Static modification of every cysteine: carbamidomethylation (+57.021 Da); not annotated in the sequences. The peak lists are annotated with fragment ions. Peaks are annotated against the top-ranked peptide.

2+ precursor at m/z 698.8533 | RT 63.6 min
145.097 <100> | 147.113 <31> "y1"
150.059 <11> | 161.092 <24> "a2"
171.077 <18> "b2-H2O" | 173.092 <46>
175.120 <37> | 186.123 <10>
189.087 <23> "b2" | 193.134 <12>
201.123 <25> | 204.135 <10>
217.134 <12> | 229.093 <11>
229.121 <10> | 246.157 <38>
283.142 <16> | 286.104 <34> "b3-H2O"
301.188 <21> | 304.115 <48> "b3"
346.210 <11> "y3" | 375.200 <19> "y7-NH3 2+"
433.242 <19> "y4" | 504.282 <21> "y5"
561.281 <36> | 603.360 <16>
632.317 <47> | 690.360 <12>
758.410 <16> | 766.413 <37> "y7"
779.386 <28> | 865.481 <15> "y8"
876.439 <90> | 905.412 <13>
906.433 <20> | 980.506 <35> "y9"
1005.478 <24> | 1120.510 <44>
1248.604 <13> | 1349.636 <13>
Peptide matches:
  TSDIDVYVASAQK - 99%
Elemental formula: C60H97N15O23
Theoretical neutral mass: 1395.6882 Da
Mass error: +2.8 ppm
Matched intensity: 32%
Backbone bonds with an ion: 9 of 12
Probably mixed in: TANNDTETKDEPFAWEAR/3 at m/z 698.98, with b2 173.092, y1 175.120, y2 246.157, y4 561.281, y5 632.317, y6 779.386, y7 876.439, y8 1005.478, y9 1120.510, y10 1248.604

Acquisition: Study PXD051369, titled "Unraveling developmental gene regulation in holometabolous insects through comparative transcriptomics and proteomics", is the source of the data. Sample: Bombyx mori. The sample: material: whole animal; time: pupa, day 3 post-pupation; stage: pupa. Enzyme used for proteolysis: trypsin. Fragment spectra were generated by HCD and measured on Orbitrap Exploris 480.